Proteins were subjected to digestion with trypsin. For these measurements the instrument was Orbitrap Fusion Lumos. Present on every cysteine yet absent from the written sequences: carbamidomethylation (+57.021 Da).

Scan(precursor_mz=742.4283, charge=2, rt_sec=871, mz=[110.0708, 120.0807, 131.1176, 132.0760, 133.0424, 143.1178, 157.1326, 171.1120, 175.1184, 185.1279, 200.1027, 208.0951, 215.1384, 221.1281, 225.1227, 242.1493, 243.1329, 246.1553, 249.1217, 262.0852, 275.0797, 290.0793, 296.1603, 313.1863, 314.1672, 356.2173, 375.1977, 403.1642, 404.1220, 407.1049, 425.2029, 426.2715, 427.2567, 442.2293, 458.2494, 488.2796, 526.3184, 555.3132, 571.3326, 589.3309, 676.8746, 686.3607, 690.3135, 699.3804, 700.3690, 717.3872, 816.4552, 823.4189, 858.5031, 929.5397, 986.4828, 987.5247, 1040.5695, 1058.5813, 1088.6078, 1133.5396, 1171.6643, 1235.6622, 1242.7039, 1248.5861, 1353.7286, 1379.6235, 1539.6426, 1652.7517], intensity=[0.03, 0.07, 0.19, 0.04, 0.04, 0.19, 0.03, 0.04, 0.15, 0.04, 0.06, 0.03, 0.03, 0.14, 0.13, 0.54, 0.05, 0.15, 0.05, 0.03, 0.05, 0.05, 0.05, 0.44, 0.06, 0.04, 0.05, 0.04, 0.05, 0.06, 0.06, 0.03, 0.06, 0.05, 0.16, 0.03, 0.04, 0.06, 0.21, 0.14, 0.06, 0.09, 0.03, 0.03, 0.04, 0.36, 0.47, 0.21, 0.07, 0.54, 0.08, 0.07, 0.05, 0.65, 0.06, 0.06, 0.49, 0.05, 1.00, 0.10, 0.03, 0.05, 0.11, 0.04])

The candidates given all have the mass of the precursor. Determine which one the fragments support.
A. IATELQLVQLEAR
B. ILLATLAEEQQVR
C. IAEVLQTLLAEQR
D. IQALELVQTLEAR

Chosen: D (IQALELVQTLEAR). Matched b and y ions: 5 for A, 1 for B, 4 for C and 15 for D.

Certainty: 0.99
Peak assignments: 1242.7039 y11 | 1058.5813 y9 | 929.5397 y8 | 242.1493 b2 | 1171.6643 y10 | 816.4552 y7 | 313.1863 b3 | 717.3872 y6 | 246.1553 y2 | 175.1184 y1 | 589.3309 y5 | 225.1227 b2-NH3 | 555.3132 b5 | 427.2567 int ALEL | 676.8746 y12-H2O++ | 200.1027 int QA | 296.1603 b3-NH3 | 442.2293 int QALE | 375.1977 y3 | 243.1329 int LE | 1040.5695 y9-H2O | 185.1279 int AL | 356.2173 int LEL | 215.1384 int TL | 1353.7286 y12-NH3 | 699.3804 y6-H2O | 157.1326 int AL-CO | 426.2715 b4 | 488.2796 y4